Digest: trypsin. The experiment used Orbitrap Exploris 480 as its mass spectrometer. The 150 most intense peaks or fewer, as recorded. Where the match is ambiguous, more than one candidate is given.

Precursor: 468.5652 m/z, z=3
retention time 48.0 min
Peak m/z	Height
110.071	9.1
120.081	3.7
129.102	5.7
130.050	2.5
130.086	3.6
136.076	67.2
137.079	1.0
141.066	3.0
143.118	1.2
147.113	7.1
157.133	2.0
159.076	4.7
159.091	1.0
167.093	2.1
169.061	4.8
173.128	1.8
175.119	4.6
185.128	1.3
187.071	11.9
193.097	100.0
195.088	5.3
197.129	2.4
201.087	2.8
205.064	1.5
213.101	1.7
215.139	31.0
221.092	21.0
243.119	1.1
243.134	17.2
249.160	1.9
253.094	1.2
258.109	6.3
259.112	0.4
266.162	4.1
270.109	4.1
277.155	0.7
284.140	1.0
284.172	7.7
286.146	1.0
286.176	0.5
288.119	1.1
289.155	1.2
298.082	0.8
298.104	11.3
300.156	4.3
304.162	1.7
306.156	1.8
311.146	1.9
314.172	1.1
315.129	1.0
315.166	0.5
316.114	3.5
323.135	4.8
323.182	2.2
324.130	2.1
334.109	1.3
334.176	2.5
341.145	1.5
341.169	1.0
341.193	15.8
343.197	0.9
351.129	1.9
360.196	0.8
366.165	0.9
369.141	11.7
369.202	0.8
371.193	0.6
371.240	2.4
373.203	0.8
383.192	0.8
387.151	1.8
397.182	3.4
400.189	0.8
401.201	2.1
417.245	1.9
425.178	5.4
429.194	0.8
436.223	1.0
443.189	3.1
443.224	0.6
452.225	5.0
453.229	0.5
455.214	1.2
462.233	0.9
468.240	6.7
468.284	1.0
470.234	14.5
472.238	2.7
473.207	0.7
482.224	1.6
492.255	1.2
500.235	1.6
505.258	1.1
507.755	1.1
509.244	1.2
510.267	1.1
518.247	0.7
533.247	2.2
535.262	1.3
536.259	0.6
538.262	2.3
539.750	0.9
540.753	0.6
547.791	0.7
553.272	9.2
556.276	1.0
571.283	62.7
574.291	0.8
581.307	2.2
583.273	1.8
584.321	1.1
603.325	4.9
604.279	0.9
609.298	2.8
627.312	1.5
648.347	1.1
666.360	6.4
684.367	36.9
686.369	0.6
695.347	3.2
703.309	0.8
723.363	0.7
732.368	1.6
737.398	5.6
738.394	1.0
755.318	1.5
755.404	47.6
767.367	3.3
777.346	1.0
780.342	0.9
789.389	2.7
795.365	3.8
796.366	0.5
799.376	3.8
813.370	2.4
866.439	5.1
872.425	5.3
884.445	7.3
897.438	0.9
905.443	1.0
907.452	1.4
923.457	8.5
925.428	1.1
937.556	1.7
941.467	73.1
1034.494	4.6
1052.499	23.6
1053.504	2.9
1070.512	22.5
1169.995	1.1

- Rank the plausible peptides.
  GYLEGEALTEGHK, 99%

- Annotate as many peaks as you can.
  a2 = 193.10 | y9 = 941.47 | Y immonium = 136.08 | y5 = 571.28 | y7 = 755.40 | y6 = 684.37 | internal LT = 215.14 | y10-H2O = 1052.50 | y10 = 1070.51 | b2 = 221.09 | internal LE = 243.13 | y3 = 341.19 | y4 = 470.23 | internal EG = 187.07 | internal EGE-H2O = 298.10 | y5-H2O = 553.27 | H immonium = 110.07 | y9-H2O = 923.46 | y2 = 284.17 | y8 = 884.45 | y1 = 147.11 | y6-H2O = 666.36 | internal GEA = 258.11 | y1-H2O = 129.10 | y7-H2O = 737.40 | internal TEGH = 425.18 | internal GH = 195.09 | y8-H2O = 866.44 | y4-H2O = 452.23 | internal EG-H2O = 169.06 | internal EG-CO = 159.08 | internal LEG = 300.16 | internal TEG-H2O = 270.11 | y2-H2O = 266.16 | y1-NH3 = 130.09 | internal EGE = 316.11 | y10-H2O isotope = 1053.50 | internal EA = 201.09 | b3 = 334.18 | internal LT-H2O = 197.13 | y3-H2O = 323.18 | internal EGH = 324.13 | internal LTEG = 401.20 | internal GH-CO = 167.09 | internal AL-CO = 157.13 | internal YL-CO = 249.16 | internal EGEA = 387.15 | internal AL = 185.13 | internal TEG = 288.12 | internal EAL = 314.17 | Y immonium isotope = 137.08 | y5++ = 286.15 | y9-H2O++ = 462.23 | internal LEGE = 429.19 | y7-H2O++ = 369.20 | internal YL = 277.16 | internal GEAL = 371.19 | internal ALT = 286.18 | y4-H2O isotope = 453.23 | internal GEA isotope = 259.11
Likely interfering peptide: M[Oxidation]GEWIER, charge 2, m/z 468.72; its peaks: y1 = 175.12 | b2 = 205.06 | y2 = 304.16 | b3 = 334.11 | y3 = 417.25 | y4 = 603.33 | y5 = 732.37 | y6 = 789.39